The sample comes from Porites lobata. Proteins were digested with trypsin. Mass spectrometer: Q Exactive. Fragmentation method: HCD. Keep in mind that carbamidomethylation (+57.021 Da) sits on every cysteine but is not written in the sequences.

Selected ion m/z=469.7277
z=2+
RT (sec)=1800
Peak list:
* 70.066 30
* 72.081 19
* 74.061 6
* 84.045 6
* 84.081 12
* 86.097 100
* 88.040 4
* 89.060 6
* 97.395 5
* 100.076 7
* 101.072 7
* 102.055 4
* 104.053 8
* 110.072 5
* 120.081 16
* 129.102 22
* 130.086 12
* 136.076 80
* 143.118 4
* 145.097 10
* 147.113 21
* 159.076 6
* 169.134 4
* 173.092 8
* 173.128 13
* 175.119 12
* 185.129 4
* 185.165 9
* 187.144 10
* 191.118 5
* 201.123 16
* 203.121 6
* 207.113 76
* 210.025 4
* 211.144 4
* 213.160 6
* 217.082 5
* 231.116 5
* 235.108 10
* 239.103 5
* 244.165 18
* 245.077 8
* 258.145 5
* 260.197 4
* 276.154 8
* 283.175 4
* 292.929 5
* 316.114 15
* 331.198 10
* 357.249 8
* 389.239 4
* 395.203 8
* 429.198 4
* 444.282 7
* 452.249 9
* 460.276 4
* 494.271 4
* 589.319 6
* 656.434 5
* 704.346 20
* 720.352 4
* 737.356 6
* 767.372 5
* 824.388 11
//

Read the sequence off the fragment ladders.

The precursor's neutral mass is 937.441 Da, given m/z 469.7277 and charge 2+.

The y series is read from the C-terminus and starts from water plus a proton (19.018):
y1 147.113: +128.095 = K
y2 276.154: +129.041 = E
y3 389.239: +113.085 = L/I
y4 460.276: +71.037 = A
y5 589.319: +129.043 = E
y6 704.346: +115.027 = D
From: last y ion; to: whole peptide (MH+); difference: 234.10 = a gap that fits A + Y, or F + S, or H + P (order open)

Together the steps give (234.10 Da)DEALEK, with each open stretch written as its mass. Read L as L or I.

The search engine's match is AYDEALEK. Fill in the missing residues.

234.10 Da is AY, whose residues add up to 234.100.
Calculated mass 937.439 Da; observed 937.441 Da.

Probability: 0.99
Labelled peaks: 84.045 is imm(E-H2O), 84.081 is imm(K-NH3), 86.097 is imm(L/I), 88.040 is imm(D), 102.055 is imm(E), 129.102 is y1-H2O+, 130.086 is y1-NH3+, 136.076 is imm(Y), 147.113 is y1+, 185.129 is int. AL, 207.113 is a2+, 217.082 is int. DE-CO, 235.108 is b2+, 245.077 is int. DE, 258.145 is y2-H2O+, 276.154 is y2+, 316.114 is int. DEA, 389.239 is y3+, 429.198 is int. DEAL, 460.276 is y4+, 589.319 is y5+, 704.346 is y6+